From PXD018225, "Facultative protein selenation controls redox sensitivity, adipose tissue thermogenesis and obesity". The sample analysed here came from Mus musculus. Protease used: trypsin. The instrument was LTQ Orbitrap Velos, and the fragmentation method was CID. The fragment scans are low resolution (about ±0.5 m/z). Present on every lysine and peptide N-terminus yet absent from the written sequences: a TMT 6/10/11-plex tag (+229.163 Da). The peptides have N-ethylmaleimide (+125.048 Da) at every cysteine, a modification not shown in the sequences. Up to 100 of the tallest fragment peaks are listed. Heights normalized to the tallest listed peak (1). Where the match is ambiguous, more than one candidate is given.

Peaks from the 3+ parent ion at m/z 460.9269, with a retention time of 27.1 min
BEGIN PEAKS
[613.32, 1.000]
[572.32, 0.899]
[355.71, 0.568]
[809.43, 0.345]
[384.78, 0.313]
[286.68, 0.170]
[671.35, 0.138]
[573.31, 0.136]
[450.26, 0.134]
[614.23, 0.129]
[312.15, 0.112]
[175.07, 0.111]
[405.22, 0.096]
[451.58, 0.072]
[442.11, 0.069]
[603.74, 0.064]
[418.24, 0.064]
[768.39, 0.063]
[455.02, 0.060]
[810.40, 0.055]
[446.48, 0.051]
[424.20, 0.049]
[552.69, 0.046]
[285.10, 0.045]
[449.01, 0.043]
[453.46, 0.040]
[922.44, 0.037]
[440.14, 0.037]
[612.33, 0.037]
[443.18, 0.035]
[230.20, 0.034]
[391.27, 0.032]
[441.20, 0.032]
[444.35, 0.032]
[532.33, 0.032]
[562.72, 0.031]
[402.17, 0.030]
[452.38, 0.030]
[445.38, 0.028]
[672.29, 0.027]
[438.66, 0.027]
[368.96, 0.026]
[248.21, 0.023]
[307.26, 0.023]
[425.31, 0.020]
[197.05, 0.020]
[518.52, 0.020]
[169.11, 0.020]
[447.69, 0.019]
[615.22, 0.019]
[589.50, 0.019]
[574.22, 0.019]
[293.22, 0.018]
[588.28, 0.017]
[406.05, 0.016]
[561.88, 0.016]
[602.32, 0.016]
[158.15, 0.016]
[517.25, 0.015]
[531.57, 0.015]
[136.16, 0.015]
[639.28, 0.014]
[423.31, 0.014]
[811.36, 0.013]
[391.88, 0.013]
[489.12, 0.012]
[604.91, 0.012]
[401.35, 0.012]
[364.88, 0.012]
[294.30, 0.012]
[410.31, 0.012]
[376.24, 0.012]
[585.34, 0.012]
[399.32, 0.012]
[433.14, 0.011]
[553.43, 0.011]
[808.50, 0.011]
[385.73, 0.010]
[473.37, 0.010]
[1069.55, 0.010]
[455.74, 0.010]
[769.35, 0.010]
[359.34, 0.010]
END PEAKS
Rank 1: GYYPVIFHR (99%)
Calculated monoisotopic mass: 1379.7553 Da
Precursor error: +2.6 ppm
Matched intensity: 74%
Protein: Protein ABHD15 (Abhd15, Q5F2F2)
Protein positions: 176-184
Order not fixed by the main ion series: G1-Y2
Labelled peaks: 175.07 is y1; 230.20 is y3^2; 286.68 is y4^2; 312.15 is y2; 355.71 is b4^2; 384.78 is y6^2; 405.22 is b5^2; 450.26 is b2; 572.32 is y4; 573.31 is y4+i; 603.74 is b8^2; 613.32 is b3; 614.23 is b3+i; 671.35 is y5; 672.29 is y5+i; 768.39 is y6; 769.35 is y6+i; 809.43 is b5; 810.40 is b5+i; 922.44 is b6